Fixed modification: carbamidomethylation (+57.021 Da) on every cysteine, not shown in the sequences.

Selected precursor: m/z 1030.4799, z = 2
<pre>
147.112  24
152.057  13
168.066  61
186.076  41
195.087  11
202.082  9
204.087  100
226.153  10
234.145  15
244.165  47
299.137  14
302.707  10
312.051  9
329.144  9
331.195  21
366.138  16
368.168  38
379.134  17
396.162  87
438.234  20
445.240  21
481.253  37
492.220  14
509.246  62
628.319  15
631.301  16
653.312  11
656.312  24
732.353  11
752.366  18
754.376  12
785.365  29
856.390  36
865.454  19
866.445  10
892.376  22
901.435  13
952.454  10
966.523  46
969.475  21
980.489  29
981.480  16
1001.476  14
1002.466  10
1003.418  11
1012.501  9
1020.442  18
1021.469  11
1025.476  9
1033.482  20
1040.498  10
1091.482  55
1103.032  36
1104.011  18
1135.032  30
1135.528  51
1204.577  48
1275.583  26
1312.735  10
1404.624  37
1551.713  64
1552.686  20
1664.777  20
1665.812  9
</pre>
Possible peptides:
- NSGHLFEAIAQCTGENSPK, probability 0.99
Modifications: only the fixed ones | Chemical formula: C86H134N26O31S | Explained intensity: 56% | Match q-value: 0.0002 | From protein: Glutaredoxin domain-containing protein (glrx-21, Q9N4P2) | Location: 100-118 | Organism: Caenorhabditis elegans
Labelled peaks:
396.16	b4
1551.71	y14
509.25	b5
1091.48	y10
1204.58	y11
244.17	y2
368.17	a4
481.25	a5
1404.62	y13
856.39	b8
785.37	b7
1275.58	y12
147.11	y1
656.31	b6
892.38	y8
445.24	y4
331.20	y3
969.48	b9
1664.78	y15
1020.44	y9
379.13	b4-17
631.30	y6
628.32	a6
492.22	b5-17
901.44	y16^2
1003.42	y9-17
732.35	y7
195.09	internal GH
1021.47	prec-18^2
952.45	b9-17
1040.50	b10
226.15	y2-18
202.08	b2

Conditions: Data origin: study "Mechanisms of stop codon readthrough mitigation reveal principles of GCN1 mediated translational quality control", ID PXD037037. The study's record names Caenorhabditis elegans and Homo sapiens. The protein sample was treated with trypsin for digestion. Fragmentation by HCD; spectra measured on Q Exactive HF.